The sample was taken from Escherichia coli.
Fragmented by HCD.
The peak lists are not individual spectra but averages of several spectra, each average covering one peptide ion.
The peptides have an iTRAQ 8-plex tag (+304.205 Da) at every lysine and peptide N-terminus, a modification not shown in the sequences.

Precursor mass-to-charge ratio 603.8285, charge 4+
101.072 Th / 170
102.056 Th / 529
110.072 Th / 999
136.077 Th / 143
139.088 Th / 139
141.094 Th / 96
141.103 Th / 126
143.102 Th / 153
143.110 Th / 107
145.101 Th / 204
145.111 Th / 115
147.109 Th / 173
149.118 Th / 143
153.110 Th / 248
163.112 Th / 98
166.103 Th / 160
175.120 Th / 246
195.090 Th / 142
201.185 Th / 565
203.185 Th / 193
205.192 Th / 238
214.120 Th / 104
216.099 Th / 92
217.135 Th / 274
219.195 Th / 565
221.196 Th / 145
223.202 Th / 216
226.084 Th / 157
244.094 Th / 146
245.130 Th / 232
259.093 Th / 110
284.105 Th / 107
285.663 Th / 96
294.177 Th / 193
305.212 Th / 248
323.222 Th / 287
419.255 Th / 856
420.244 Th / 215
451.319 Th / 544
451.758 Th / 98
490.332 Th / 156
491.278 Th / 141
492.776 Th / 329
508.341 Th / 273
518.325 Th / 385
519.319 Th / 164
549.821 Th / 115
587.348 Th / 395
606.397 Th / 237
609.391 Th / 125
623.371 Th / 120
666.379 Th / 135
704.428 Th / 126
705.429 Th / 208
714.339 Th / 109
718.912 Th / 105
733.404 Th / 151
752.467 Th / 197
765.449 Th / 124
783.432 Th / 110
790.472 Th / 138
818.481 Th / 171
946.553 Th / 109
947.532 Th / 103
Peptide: NVSVNEPFFQGHFPGK
Probability: 0.99
Chemical formula: C98[13C]14H166N28[15N]2O29; Calculated mass: 2411.2847 Da; Share of listed intensity explained: 41%; Source protein: 3-hydroxyacyl-[acyl-carrier-protein] dehydratase FabZ (fabZ, P0A6Q6); Protein positions: 43-58; Order not shown by the fragments: S3-V4, P7-Q10, G11-H12, F13-P14
Ion assignments: 451.319 (y1+) | 508.341 (y2+) | 752.467 (y4+) | 946.553 (y6+) | 733.404 (y10++) | 419.255 (b1+) | 518.325 (b2+) | 704.428 (b4+) | 818.481 (b5+) | 947.532 (b6+) | 587.348 (b3-H2O+) | 490.332 (a2+) | 790.472 (a5+) | 714.339 (internal PFFQGH) | 101.072 (imm. Q) | 102.056 (imm. E) | 110.072 (imm. H) | 305.212 (tag ion)